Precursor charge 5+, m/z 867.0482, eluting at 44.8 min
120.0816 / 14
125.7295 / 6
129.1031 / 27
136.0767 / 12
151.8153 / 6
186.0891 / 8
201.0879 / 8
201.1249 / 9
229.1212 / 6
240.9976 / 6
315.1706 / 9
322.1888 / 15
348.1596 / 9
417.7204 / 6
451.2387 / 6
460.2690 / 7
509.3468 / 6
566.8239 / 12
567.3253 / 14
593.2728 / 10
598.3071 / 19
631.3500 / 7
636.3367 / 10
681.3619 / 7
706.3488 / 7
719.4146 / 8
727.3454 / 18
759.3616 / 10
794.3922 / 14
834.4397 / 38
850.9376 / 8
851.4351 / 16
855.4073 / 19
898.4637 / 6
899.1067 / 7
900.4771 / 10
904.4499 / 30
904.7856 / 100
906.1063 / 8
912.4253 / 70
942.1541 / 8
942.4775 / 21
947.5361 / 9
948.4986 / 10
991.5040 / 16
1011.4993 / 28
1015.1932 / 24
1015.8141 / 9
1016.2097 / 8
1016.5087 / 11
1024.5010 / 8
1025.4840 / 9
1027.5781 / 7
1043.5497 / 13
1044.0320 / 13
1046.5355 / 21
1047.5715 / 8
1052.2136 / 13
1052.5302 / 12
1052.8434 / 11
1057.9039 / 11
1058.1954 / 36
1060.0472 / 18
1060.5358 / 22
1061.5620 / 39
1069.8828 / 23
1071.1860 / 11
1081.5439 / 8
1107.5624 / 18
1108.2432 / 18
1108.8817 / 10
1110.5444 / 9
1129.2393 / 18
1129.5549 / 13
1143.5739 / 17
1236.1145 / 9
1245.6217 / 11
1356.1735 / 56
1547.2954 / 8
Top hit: IKGGYTVDLGGVEAFLPGSHVDLRPVPDMDALVGQEFEFR (0.90)
Monoisotopic mass: 4330.1732 Da | Mass error: +7.2 ppm | Bond coverage: 15 of 39 | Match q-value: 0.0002 | Source protein: Small ribosomal subunit protein bS1 (C3Y92_01540, A0A4P6HG13) | Observed mass: 4330.205 Da | Order not shown by the fragments: I1-V7, V12-F15, P17-D22, L23-A31, F39-R40
Marked peaks:
120.08 → Imm-F
136.08 → Imm-Y
186.09 → internal-GQ
201.09 → internal-EA
201.12 → internal-TV
229.12 → internal-DL
322.19 → y2
348.16 → internal-EAF
417.72 → b8(2+)
451.24 → y3
593.27 → internal-PGSHVD
598.31 → y4
636.34 → b13-H2O(2+)
719.41 → b7
727.35 → y5
834.44 → b8
850.94 → b17-NH3(2+)
855.41 → y6
904.45 → y24(3+)
912.43 → y7
942.15 → y25(3+)
947.54 → b9
991.50 → b20-NH3(2+)
1011.50 → y8
1043.55 → b11-H2O
1060.05 → y18(2+)
1061.56 → b11
1069.88 → b31(3+)
1107.56 → b32(3+)
1356.17 → y24(2+)

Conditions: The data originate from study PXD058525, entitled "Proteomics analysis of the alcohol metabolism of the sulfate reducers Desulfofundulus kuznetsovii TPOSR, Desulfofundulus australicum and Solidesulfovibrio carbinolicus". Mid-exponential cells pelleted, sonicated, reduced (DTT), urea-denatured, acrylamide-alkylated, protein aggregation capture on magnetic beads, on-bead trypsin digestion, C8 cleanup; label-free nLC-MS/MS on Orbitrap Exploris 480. Experimental condition: material: cells; genotype: wild type; treatment: electron donor: ethanol; dose: 20 mM; medium: sulfate basal medium with cobalt and vitamin B12; time: mid-exponential phase. enzyme=trypsin. The instrument was Orbitrap Exploris 480, and the fragmentation method was HCD.